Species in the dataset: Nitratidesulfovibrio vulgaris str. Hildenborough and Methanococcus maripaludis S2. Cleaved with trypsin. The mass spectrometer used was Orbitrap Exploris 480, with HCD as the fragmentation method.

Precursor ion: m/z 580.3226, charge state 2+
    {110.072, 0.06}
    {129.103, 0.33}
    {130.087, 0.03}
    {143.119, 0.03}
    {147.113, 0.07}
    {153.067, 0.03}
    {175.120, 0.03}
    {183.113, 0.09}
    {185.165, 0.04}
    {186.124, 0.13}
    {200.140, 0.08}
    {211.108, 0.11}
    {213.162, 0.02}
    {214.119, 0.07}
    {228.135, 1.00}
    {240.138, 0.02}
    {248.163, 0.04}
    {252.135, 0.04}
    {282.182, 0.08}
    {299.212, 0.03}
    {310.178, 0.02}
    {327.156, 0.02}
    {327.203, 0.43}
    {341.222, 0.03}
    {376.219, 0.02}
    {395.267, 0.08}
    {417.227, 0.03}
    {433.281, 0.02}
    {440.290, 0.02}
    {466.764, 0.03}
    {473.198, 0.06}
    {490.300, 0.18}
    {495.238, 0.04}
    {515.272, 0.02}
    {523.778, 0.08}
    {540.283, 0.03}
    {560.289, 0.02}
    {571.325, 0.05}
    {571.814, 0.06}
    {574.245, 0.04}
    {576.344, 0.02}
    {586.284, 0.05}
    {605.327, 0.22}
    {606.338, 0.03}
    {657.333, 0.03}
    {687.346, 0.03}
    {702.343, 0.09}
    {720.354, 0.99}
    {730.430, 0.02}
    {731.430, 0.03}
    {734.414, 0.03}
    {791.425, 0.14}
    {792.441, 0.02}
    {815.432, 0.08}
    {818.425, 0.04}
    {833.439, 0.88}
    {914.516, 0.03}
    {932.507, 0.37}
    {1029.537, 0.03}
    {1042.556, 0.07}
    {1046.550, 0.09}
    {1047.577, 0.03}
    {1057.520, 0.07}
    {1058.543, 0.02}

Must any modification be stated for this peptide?
Yes. Modification(s): deamidation on N5.

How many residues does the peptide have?
Length: 11 residues.

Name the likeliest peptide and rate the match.
1. LNVLN[Deamidated]DGGKTK, 99%

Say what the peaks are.
b2 228.14, y7 720.35, y8 833.44, b3 327.20, y9 932.51, y1-H2O 129.10, y6 605.33, y5 490.30, internal-GK 186.12, b2-NH3 211.11, y10 1046.55, y7-H2O 702.34, y8-H2O 815.43, y10++ 523.78, a2 200.14, y1 147.11, internal-NV 214.12, internal-VL-CO 185.17, y2 248.16, y8++ 417.23, y1-NH3 130.09, a3 299.21, b4 440.29, y4 433.28, internal-VL 213.16, b3-NH3 310.18

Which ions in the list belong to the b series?
b2, b3 and b4.

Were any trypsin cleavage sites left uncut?
Count: 1. Location: after K9.

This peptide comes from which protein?
Tetrahydromethanopterin S-methyltransferase subunit H (mtrH, Q6LWY7, Methanococcus maripaludis), residues 166 to 176.

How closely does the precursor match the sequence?
Error in ppm: +5.3 (calculated m/z 580.3195).